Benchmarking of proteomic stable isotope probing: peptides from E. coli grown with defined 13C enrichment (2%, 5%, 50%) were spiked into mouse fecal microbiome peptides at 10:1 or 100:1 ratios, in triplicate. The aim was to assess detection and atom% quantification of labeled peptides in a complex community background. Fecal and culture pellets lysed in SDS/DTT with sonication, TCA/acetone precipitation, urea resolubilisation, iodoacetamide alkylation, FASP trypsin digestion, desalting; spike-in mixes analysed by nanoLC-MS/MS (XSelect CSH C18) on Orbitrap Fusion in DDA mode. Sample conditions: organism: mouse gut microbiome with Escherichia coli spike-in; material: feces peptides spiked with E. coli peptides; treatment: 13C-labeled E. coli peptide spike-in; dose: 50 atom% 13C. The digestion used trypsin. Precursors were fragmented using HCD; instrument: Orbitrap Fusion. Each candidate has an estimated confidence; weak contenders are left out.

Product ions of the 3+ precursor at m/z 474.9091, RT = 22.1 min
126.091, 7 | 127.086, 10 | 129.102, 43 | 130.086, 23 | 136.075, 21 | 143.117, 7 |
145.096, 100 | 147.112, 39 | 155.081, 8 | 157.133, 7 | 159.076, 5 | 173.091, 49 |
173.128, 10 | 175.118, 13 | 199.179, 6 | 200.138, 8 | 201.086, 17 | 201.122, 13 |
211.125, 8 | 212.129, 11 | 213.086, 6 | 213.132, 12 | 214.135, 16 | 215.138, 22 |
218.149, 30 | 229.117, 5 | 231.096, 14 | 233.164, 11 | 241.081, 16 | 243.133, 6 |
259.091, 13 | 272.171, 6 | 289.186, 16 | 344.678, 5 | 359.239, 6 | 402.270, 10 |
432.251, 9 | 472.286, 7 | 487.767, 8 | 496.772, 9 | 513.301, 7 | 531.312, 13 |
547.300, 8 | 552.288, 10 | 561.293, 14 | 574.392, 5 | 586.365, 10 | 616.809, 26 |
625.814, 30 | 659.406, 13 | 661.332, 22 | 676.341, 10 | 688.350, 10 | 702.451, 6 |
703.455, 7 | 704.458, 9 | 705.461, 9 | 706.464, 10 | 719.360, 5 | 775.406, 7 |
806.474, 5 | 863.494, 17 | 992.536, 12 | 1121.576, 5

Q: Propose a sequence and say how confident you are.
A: TAEEEGFKEIAAK (firm)

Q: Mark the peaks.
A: 147.112 y1, 218.149 y2, 289.186 y3, 145.096 y3^2, 402.270 y4, 531.312 y5, 659.406 y6, 806.474 y7, 863.494 y8, 432.251 y8^2, 992.536 y9, 496.772 y9^2, 1121.576 y10, 561.293 y10^2, 625.814 y11^2, 661.332 y12^2, 173.091 b2, 129.102 y1-H2O, 130.086 y1-NH3, 200.138 y2-H2O, 201.122 y2-NH3, 513.301 y5-H2O, 487.767 y9-H2O^2, 552.288 y10-H2O^2, 616.809 y11-H2O^2, 155.081 b2-H2O, 201.086 int AE, 215.138 int EI-CO, 231.096 int EE-CO, 241.081 int EE-H2O, 243.133 int EI, 259.091 int EE

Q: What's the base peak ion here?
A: At m/z 145.096 the ion is y3^2, which denotes the last 3 residues (AAK), charge 2+.

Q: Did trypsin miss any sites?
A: 1, on the C-terminal side of K8.

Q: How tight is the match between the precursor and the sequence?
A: Expected m/z 474.9086; deviation +1.2 ppm.